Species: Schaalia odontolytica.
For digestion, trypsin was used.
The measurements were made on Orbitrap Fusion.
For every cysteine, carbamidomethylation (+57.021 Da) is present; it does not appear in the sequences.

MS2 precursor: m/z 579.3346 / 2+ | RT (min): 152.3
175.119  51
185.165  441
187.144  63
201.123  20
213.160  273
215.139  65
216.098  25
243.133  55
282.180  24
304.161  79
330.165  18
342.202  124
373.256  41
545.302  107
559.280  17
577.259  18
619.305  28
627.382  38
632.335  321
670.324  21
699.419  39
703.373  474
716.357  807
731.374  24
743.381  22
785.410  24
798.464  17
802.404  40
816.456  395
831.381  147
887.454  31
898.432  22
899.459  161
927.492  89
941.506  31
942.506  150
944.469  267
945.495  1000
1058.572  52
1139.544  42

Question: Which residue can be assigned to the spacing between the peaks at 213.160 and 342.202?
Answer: Spacing 129.042 -> glutamate (E), residue mass 129.043.

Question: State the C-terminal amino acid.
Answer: R, that is, arginine.

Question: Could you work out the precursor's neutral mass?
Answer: Applying (m/z − 1.00728) × 2 yields 1156.655 Da.

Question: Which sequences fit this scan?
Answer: VIELASGDVVR - 0.90

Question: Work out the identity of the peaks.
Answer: 175.119 = y1, 185.165 = a2, 213.160 = b2, 215.139 = internal-IE-CO, 216.098 = internal-ASG, 243.133 = internal-IE, 342.202 = b3, 373.256 = y3, 545.302 = y5, 632.335 = y6, 703.373 = y7, 785.410 = b8, 816.456 = y8, 927.492 = y9-H2O, 945.495 = y9

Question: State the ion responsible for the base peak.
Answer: Peak m/z 945.495 -> y9: the last 9 residues (ELASGDVVR), charge 1+.

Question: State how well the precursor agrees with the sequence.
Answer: The calculated m/z comes out at 579.3299, for an error of +8.2 ppm.

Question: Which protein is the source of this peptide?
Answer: Cell division ATP-binding protein FtsE (ftsE, A0A0V8RXM9), residues 208 to 218.